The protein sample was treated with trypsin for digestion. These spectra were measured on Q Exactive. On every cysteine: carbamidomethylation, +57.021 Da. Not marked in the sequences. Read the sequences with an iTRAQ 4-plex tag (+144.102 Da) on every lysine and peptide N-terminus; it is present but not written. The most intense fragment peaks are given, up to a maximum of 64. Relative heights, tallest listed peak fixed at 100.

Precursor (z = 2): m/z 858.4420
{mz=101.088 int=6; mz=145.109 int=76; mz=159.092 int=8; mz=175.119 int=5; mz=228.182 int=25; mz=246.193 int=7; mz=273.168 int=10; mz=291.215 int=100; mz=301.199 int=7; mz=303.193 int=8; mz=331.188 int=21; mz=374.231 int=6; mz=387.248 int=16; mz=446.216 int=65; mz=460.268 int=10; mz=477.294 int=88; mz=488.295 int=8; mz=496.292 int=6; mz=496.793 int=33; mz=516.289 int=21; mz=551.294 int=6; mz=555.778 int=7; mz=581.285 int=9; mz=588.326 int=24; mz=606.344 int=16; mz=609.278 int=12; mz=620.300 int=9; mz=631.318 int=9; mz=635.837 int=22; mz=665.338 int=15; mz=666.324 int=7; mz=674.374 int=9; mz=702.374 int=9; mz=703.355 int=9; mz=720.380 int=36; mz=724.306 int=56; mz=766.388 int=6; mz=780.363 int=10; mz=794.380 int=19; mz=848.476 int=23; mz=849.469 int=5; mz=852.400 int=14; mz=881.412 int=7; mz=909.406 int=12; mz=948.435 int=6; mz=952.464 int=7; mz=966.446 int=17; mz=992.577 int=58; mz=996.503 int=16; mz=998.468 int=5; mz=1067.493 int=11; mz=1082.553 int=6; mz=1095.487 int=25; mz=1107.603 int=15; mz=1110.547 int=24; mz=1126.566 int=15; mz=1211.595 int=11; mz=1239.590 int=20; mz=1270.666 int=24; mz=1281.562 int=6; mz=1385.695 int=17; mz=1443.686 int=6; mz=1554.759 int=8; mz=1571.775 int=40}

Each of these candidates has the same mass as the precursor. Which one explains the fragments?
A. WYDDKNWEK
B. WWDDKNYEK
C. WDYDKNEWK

Option C, WDYDKNEWK.

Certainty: firm, 99%
Marked peaks: {"145.109": "cleaved tag", "159.092": "imm(W)", "291.215": "y1", "303.193": "a1", "331.188": "b1", "387.248": "int(KN)", "446.216": "b2", "460.268": "y2-NH3", "477.294": "y2", "496.793": "y5++", "516.289": "int(KNE)", "551.294": "int(YDK)", "555.778": "b6++", "581.285": "a3", "588.326": "y3-H2O", "609.278": "b3", "620.300": "b7++", "631.318": "int(DKNE)", "635.837": "y7++", "665.338": "int(YDKN)", "666.324": "int(DYDK)", "702.374": "y4-H2O", "703.355": "y4-NH3", "720.380": "y4", "724.306": "b4", "992.577": "y5", "996.503": "b5", "1082.553": "a6", "1107.603": "y6", "1110.547": "b6", "1211.595": "a7", "1239.590": "b7", "1270.666": "y7", "1385.695": "y8"}